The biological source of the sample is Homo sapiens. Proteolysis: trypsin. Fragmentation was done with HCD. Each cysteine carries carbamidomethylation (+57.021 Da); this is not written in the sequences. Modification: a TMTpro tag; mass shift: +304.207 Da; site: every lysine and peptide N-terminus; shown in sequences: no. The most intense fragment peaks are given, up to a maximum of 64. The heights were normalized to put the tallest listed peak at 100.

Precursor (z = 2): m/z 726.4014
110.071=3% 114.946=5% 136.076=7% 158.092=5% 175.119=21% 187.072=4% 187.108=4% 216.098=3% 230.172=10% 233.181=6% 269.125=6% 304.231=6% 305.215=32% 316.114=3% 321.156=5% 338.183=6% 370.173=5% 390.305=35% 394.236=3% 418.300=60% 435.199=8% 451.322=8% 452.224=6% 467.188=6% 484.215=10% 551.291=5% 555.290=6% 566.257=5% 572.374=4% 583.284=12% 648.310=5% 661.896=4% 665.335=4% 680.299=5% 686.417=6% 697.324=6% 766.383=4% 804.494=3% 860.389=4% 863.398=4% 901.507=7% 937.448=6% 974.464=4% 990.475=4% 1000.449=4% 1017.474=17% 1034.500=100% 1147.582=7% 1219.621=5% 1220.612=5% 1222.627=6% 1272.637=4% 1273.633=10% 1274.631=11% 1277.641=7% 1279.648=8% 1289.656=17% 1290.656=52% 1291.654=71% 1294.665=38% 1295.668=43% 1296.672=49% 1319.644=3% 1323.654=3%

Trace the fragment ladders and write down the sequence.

Converting the precursor at m/z 726.4014 (2+) to neutral mass gives 1450.788 Da.

y series, C-terminal residue first, counted from water plus a proton (19.018):
y1 175.119: +156.101 = R
y2 338.183: +163.064 = Y
y3 452.224: +114.041 = N
y4 551.291: +99.067 = V
y5 665.335: +114.044 = N
y6 766.383: +101.048 = T
y8 937.448: +171.065 = a gap that may be G + N (this step gives no order)
y9 1034.500: +97.052 = P
Mass difference, last y ion to MH+: 417.30 = L/I with the terminal +304.21

The b series goes from the N-terminus, and its starting value is a proton (1.007):
b1 418.300: +417.293 = L/I with the terminal +304.21
b3 572.374: +154.074 = a gap that may be G + P (this step gives no order)
b4 686.417: +114.043 = N
b6 901.507: +215.090 = a gap that may be N + T, or Q + S (this step gives no order)

Joining the ladders at b 572.374 and y 937.448: 57.02 = G

The matching sequence is LPGNTNVNYR, which has a calculated mass of 1450.785 Da. The masses do not tell L from I, so that choice is not read from the ladders.

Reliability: 0.99
Labelled peaks: y9 (1034.500), b1 (418.300), a1 (390.305), whole tag (305.215), y1 (175.119), y9-NH3 (1017.474), PGNTNV internal (583.284), PGNTN internal (484.215), y3-NH3 (435.199), b6 (901.507), imm Y (136.076), y8 (937.448), PGN internal (269.125), y2 (338.183), b4 (686.417), y3 (452.224), y1-NH3 (158.092), y5-NH3 (648.310), y2-NH3 (321.156), PGNT internal (370.173), y4 (551.291), y5 (665.335), y6 (766.383), y7-NH3 (863.398), b3 (572.374)